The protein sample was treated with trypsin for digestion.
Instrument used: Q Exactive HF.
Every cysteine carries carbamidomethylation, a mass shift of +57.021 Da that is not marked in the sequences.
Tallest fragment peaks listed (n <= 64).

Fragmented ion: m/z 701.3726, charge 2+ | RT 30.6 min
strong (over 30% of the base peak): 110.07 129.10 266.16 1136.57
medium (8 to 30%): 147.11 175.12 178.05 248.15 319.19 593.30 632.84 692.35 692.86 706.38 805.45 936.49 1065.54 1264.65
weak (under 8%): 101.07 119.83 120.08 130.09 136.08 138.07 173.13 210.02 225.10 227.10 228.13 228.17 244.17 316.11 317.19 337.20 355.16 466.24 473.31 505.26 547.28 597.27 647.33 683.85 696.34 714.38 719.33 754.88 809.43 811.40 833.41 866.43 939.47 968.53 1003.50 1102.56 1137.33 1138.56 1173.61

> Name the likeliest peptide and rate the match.
HKAEMVIFEAAR [99%]

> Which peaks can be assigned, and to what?
175.12 y1 | 317.19 y3 | 593.30 y5 | 706.38 y6 | 805.45 y7 | 936.49 y8 | 1065.54 y9 | 1136.57 y10 | 1264.65 y11 | 632.84 y11^2+ | 266.16 b2 | 337.20 b3 | 466.24 b4 | 597.27 b5 | 696.34 b6 | 809.43 b7 | 248.15 b2-18 | 319.19 b3-18 | 939.47 b8-17 | 1138.56 b10-18 | 692.35 prec-18^2+ | 692.86 prec-17^2+ | 110.07 H immonium | 120.08 F immonium